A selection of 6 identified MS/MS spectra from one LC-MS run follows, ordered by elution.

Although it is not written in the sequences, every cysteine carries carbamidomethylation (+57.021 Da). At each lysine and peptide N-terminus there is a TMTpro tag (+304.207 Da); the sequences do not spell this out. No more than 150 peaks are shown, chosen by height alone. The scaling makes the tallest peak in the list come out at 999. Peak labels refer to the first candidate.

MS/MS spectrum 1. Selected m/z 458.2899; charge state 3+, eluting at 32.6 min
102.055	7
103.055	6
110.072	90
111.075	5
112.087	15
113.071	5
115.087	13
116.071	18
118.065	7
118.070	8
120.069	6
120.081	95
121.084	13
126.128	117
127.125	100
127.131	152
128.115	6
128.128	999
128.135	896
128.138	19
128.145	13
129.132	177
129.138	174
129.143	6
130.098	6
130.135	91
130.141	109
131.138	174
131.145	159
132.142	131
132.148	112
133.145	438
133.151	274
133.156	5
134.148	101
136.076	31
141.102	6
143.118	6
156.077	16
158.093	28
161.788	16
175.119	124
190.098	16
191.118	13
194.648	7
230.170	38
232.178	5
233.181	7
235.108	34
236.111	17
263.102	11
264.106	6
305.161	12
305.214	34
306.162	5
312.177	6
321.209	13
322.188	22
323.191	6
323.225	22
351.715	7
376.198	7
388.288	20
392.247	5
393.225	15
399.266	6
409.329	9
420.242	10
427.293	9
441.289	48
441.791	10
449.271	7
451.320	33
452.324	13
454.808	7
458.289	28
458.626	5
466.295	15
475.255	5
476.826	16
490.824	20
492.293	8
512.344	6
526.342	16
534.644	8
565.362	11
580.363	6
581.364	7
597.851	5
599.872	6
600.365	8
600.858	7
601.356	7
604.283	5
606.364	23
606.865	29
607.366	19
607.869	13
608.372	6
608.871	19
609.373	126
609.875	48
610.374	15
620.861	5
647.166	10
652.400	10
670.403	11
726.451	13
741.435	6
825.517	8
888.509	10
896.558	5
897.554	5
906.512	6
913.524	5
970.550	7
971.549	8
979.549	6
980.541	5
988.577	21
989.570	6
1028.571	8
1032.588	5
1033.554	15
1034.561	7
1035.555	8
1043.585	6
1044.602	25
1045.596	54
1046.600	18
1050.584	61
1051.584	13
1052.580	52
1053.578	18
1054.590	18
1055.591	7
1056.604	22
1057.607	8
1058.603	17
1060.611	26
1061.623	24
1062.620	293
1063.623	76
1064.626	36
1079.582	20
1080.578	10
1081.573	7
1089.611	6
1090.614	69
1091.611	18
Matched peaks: 175.119 y1 | 322.188 y2 | 393.225 y3 | 492.293 y4 | 392.247 b1 | 449.271 b2 | 441.289 b3^2 | 490.824 b4^2 | 526.342 b5^2 | 599.872 b6^2 | 158.093 y1-NH3 | 305.161 y2-NH3 | 376.198 y3-NH3 | 458.289 parent^3 | 112.087 immonium R-NH3 | 120.081 immonium F | 305.214 cleaved tag | 126.128 reporter | 127.125 reporter | 127.131 reporter | 128.128 reporter | 128.135 reporter | 128.138 reporter | 129.132 reporter | 129.138 reporter | 129.143 reporter | 130.135 reporter | 130.141 reporter | 131.138 reporter | 131.145 reporter | 132.142 reporter | 132.148 reporter | 133.145 reporter | 133.151 reporter | 133.156 reporter | 134.148 reporter | 121.084 immonium F 13C | 306.162 y2-NH3 13C | 323.191 y2 13C | 441.791 b3^2 13C | 458.626 parent^3 13C
Match: SGKVAFR [99%]

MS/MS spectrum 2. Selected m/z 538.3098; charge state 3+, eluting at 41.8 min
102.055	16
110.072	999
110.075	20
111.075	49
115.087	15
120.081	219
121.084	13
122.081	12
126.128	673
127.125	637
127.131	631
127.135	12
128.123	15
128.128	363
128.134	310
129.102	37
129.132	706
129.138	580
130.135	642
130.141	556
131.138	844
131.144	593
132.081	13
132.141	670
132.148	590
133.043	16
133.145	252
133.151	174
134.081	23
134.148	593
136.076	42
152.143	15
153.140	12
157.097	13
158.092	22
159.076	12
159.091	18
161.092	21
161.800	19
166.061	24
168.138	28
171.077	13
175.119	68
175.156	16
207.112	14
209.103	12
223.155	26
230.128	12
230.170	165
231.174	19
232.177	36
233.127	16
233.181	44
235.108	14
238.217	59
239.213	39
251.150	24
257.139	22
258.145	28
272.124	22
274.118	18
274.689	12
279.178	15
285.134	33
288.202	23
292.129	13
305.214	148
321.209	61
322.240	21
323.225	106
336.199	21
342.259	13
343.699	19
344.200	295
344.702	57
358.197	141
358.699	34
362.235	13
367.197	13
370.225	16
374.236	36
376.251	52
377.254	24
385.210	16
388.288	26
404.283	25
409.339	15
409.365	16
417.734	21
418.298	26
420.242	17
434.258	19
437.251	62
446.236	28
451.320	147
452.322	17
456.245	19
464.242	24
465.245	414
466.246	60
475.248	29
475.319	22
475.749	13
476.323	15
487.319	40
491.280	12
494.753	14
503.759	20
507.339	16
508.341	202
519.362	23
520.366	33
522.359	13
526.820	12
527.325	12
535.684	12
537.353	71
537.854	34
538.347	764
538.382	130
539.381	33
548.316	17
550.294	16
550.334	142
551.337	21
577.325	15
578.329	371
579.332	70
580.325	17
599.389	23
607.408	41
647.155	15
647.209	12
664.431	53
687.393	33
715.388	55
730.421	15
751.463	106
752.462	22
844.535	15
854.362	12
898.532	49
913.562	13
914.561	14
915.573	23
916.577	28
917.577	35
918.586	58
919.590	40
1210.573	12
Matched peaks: 451.320 y1 | 508.341 y2 | 607.408 y3 | 664.431 y4 | 751.463 y5 | 898.532 y6 | 465.245 b1 | 578.329 b2 | 715.388 b3 | 358.197 b3^2 | 475.248 b5^2 | 503.759 b6^2 | 494.753 b6-H2O^2 | 437.251 a1 | 550.334 a2 | 687.393 a3 | 129.102 internal GV-CO | 157.097 internal GV | 207.112 internal FS-CO | 223.155 internal LH-CO | 235.108 internal FS | 251.150 internal LH | 257.139 internal HF-CO | 274.118 internal FSG-H2O | 285.134 internal HF | 292.129 internal FSG | 110.072 immonium H | 120.081 immonium F | 133.043 immonium C(cam) | 305.214 cleaved tag | 126.128 reporter | 127.125 reporter | 127.131 reporter | 127.135 reporter | 128.123 reporter | 128.128 reporter | 128.134 reporter | 129.132 reporter | 129.138 reporter | 130.135 reporter | 130.141 reporter | 131.138 reporter | 131.144 reporter | 132.141 reporter | 132.148 reporter | 133.145 reporter | 133.151 reporter | 134.148 reporter | 111.075 immonium H 13C | 121.084 immonium F 13C | 358.699 b3^2 13C | 452.322 y1 13C | 466.246 b1 13C | 475.749 b5^2 13C | 551.337 a2 13C | 579.332 b2 13C | 752.462 y5 13C
Match: CLHFSGVGK [99%]

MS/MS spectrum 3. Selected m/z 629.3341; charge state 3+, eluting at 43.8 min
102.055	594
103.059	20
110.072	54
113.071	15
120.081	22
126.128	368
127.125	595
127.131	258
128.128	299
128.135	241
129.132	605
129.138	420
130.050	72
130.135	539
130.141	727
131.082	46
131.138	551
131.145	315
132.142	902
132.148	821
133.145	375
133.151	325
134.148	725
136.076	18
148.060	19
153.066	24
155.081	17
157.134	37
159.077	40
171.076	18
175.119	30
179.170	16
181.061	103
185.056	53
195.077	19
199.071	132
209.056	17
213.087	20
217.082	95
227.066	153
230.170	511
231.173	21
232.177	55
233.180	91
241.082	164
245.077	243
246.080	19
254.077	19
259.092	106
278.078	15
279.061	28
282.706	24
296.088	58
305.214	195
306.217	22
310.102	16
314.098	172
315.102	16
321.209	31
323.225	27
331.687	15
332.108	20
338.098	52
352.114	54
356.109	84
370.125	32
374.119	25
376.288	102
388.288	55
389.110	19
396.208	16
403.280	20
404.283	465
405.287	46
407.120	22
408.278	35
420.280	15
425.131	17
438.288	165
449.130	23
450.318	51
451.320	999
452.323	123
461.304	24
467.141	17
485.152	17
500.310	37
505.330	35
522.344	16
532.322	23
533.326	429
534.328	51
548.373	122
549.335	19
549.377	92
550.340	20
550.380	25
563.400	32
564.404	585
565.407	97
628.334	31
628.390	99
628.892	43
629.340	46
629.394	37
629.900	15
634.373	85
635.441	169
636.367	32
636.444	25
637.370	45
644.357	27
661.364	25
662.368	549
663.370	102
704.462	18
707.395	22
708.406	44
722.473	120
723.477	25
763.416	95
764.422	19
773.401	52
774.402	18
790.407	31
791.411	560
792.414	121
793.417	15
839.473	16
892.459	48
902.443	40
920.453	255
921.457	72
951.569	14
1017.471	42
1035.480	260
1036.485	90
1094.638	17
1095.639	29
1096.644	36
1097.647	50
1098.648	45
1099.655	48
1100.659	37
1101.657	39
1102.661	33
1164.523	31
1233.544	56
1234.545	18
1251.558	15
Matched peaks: 451.320 y1 | 564.404 y2 | 282.706 y2^2 | 635.441 y3 | 722.473 y4 | 404.283 b1 | 533.326 b2 | 662.368 b3 | 791.411 b4 | 920.453 b5 | 1035.480 b6 | 1164.523 b7 | 1251.558 b8 | 704.462 y4-H2O | 644.357 b3-H2O | 773.401 b4-H2O | 902.443 b5-H2O | 1017.471 b6-H2O | 1233.544 b8-H2O | 376.288 a1 | 505.330 a2 | 634.373 a3 | 763.416 a4 | 892.459 a5 | 131.082 internal SA-CO | 159.077 internal SA | 199.071 internal ES-H2O | 217.082 internal ES | 227.066 internal ED-H2O | 241.082 internal EE-H2O | 245.077 internal ED | 259.092 internal EE | 314.098 internal DES-H2O | 332.108 internal DES | 356.109 internal EED-H2O | 374.119 internal EED | 102.055 immonium E | 305.214 cleaved tag | 126.128 reporter | 127.125 reporter | 127.131 reporter | 128.128 reporter | 128.135 reporter | 129.132 reporter | 129.138 reporter | 130.135 reporter | 130.141 reporter | 131.138 reporter | 131.145 reporter | 132.142 reporter | 132.148 reporter | 133.145 reporter | 133.151 reporter | 134.148 reporter | 103.059 immonium E 13C | 246.080 internal ED 13C | 306.217 cleaved tag 13C | 315.102 internal DES-H2O 13C | 405.287 b1 13C | 452.323 y1 13C | 534.328 b2 13C | 565.407 y2 13C | 636.444 y3 13C | 663.370 b3 13C | 723.477 y4 13C | 764.422 a4 13C | 774.402 b4-H2O 13C | 792.414 b4 13C | 793.417 b4 13C2 | 921.457 b5 13C | 1036.485 b6 13C | 1234.545 b8-H2O 13C
Match: VEEEEDESALK [99%]

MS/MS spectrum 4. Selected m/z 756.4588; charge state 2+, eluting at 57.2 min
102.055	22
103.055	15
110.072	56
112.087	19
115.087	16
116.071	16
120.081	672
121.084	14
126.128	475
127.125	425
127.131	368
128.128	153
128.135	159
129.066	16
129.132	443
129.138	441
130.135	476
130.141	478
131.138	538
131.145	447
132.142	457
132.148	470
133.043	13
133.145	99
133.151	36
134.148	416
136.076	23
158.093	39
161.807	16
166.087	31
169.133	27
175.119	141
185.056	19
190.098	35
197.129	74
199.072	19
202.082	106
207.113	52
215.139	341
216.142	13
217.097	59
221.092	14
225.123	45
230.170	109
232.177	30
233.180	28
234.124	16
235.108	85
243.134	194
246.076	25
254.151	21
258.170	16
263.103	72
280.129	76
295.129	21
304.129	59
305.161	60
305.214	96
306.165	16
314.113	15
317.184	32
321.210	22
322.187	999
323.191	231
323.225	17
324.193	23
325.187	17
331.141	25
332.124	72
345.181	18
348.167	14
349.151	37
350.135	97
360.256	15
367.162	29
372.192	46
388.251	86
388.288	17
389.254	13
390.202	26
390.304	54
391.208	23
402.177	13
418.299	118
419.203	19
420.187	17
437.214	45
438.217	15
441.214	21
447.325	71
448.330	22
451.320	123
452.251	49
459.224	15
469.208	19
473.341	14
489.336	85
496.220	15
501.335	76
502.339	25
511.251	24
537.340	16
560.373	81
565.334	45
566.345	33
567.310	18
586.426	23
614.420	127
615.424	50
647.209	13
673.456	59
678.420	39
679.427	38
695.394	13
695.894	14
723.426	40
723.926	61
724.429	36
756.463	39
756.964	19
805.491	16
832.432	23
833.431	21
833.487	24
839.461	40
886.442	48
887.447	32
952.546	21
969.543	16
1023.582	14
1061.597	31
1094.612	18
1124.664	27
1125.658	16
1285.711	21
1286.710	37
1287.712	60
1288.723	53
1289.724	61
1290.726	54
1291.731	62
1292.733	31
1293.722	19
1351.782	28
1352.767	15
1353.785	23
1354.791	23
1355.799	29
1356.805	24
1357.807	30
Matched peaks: 451.320 y1 | 566.345 y2 | 839.461 y4 | 952.546 y5 | 1023.582 y6 | 1094.612 y7 | 418.299 b1 | 489.336 b2 | 560.373 b3 | 673.456 b4 | 833.487 b5 | 1061.597 b7 | 390.304 a1 | 805.491 a5 | 756.463 parent^2 | 133.043 immonium C(cam) | 305.214 cleaved tag | 126.128 reporter | 127.125 reporter | 127.131 reporter | 128.128 reporter | 128.135 reporter | 129.132 reporter | 129.138 reporter | 130.135 reporter | 130.141 reporter | 131.138 reporter | 131.145 reporter | 132.142 reporter | 132.148 reporter | 133.145 reporter | 133.151 reporter | 134.148 reporter | 756.964 parent^2 13C
Match: LAALCLDK [90%]

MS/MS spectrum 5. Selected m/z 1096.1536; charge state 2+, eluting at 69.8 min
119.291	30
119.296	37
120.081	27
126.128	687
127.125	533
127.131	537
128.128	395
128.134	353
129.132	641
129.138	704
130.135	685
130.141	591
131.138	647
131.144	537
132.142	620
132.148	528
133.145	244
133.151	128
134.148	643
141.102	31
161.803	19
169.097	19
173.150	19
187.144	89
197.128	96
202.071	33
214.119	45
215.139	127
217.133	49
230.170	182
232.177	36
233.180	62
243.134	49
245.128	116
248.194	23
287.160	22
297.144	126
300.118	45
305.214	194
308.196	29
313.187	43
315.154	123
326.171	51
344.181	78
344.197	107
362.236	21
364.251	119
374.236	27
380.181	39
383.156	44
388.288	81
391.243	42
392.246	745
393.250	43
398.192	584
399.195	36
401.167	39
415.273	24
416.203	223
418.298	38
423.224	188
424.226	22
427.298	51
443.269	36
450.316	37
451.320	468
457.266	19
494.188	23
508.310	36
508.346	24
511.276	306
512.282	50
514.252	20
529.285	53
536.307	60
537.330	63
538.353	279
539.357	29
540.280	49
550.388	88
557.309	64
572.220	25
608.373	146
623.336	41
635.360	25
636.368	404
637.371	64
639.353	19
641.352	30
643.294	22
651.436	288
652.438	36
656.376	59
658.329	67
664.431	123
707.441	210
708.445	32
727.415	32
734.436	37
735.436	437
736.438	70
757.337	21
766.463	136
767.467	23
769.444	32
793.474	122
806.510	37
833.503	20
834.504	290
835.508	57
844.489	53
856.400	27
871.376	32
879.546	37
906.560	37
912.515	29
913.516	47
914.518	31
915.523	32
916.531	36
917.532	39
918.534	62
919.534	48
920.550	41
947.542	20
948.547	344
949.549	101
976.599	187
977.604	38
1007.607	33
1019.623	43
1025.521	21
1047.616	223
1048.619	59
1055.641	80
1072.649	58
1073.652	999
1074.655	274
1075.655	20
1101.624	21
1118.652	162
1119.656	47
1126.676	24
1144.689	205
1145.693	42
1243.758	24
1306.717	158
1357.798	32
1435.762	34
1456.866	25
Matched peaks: 451.320 y1 | 538.353 y2 | 651.436 y3 | 766.463 y4 | 879.546 y5 | 976.599 y6 | 1073.652 y7 | 537.330 y7^2 | 1144.689 y8 | 1243.758 y9 | 1357.798 y10 | 1456.866 y11 | 392.246 b1 | 636.368 b3 | 735.436 b4 | 834.504 b5 | 948.547 b6 | 1047.616 b7 | 1118.652 b8 | 1055.641 y7-H2O | 1126.676 y8-H2O | 1101.624 b8-NH3 | 364.251 a1 | 608.373 a3 | 707.441 a4 | 806.510 a5 | 920.550 a6 | 1019.623 a7 | 141.102 internal AP-CO | 169.097 internal AP | 214.119 internal VN | 217.133 internal PF-CO | 245.128 internal PF | 308.196 internal PPL | 313.187 internal VVN | 326.171 internal PLD | 344.197 internal PFV | 423.224 internal PPLD | 443.269 internal PFVV | 536.307 internal PPLDL | 557.309 internal PFVVN | 623.336 internal PPLDLS | 656.376 internal PFVVNV | 120.081 immonium F | 305.214 cleaved tag | 126.128 reporter | 127.125 reporter | 127.131 reporter | 128.128 reporter | 128.134 reporter | 129.132 reporter | 129.138 reporter | 130.135 reporter | 130.141 reporter | 131.138 reporter | 131.144 reporter | 132.142 reporter | 132.148 reporter | 133.145 reporter | 133.151 reporter | 134.148 reporter | 393.250 b1 13C | 424.226 internal PPLD 13C | 539.357 y2 13C | 637.371 b3 13C | 652.438 y3 13C | 708.445 a4 13C | 736.438 b4 13C | 767.467 y4 13C | 835.508 b5 13C | 949.549 b6 13C | 977.604 y6 13C | 1048.619 b7 13C | 1074.655 y7 13C | 1075.655 y7 13C2 | 1119.656 b8 13C | 1145.693 y8 13C
Match: SPFVVNVAPPLDLSK [99%]

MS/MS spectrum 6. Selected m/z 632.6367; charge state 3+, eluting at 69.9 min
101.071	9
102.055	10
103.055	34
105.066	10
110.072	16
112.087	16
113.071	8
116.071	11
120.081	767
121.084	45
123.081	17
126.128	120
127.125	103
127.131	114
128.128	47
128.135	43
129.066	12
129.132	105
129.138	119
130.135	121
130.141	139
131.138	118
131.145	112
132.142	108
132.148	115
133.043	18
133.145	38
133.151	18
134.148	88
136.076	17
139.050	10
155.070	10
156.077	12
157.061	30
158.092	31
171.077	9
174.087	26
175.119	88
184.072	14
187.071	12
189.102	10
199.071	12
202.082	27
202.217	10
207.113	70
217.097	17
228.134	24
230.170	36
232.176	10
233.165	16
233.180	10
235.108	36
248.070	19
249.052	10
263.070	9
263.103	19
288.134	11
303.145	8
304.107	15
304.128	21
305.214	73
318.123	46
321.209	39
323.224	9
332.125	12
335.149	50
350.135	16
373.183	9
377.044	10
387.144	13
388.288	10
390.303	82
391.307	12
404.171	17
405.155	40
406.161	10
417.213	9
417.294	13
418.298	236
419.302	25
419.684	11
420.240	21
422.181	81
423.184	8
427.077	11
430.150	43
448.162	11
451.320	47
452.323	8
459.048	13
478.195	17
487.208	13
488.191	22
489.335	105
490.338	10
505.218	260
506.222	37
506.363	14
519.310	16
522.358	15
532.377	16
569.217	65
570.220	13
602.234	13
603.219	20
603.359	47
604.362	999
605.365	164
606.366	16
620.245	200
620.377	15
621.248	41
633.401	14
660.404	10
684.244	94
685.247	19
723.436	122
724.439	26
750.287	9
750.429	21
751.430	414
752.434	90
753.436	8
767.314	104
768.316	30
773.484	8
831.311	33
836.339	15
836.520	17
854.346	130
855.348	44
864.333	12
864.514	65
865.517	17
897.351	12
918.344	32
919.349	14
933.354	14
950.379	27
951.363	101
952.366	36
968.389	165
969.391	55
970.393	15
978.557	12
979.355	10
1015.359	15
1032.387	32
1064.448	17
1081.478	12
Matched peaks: 175.119 y1 | 335.149 y2 | 422.181 y3 | 569.217 y4 | 684.244 y5 | 831.311 y6 | 918.344 y7 | 1032.387 y8 | 418.298 b1 | 489.335 b2 | 604.362 b3 | 751.430 b4 | 864.514 b5 | 978.557 b6 | 158.092 y1-NH3 | 318.123 y2-NH3 | 404.171 y3-H2O | 405.155 y3-NH3 | 505.218 y4-CH4SO | 620.245 y5-CH4SO | 767.314 y6-CH4SO | 854.346 y7-CH4SO | 968.389 y8-CH4SO | 1015.359 y8-NH3 | 1081.478 y9-CH4SO | 390.303 a1 | 723.436 a4 | 836.520 a5 | 174.087 internal NS-CO | 184.072 internal NS-H2O | 187.071 internal AD | 202.082 internal NS | 207.113 internal SF-CO | 217.097 internal SF-H2O | 228.134 internal LN | 235.108 internal SF | 248.070 internal SC | 263.070 internal DM[Oxidation] | 263.103 internal DF | 332.125 internal SFD-H2O | 350.135 internal SFD | 112.087 immonium R-NH3 | 120.081 immonium F | 133.043 immonium C(cam) | 305.214 cleaved tag | 126.128 reporter | 127.125 reporter | 127.131 reporter | 128.128 reporter | 128.135 reporter | 129.132 reporter | 129.138 reporter | 130.135 reporter | 130.141 reporter | 131.138 reporter | 131.145 reporter | 132.142 reporter | 132.148 reporter | 133.145 reporter | 133.151 reporter | 134.148 reporter | 121.084 immonium F 13C | 391.307 a1 13C | 406.161 y3-NH3 13C | 419.302 b1 13C | 423.184 y3 13C | 490.338 b2 13C | 506.222 y4-CH4SO 13C | 570.220 y4 13C | 605.365 b3 13C | 606.366 b3 13C2 | 621.248 y5-CH4SO 13C | 685.247 y5 13C | 724.439 a4 13C | 752.434 b4 13C | 753.436 b4 13C2 | 768.316 y6-CH4SO 13C | 855.348 y7-CH4SO 13C | 865.517 b5 13C | 919.349 y7 13C | 969.391 y8-CH4SO 13C | 970.393 y8-CH4SO 13C2
Match: IADFLNSFDM[Oxidation]SCR [99%]

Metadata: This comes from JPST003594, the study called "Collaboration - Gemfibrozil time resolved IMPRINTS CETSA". The analysed material came from Homo sapiens. Time-resolved IMPRINTS-CETSA (thermal shift proteomics) study of PC3 prostate cancer cells treated with 1 mM gemfibrozil, to find proteins whose thermal stability changes over time after treatment. DMSO control and four treatment times (30 min, 2 h, 6 h, 12 h) in three biological replicates were TMT16-multiplexed per heating temperature and fractionated before LC-MS. Cleaved with trypsin. Data were collected with HCD fragmentation on Q Exactive.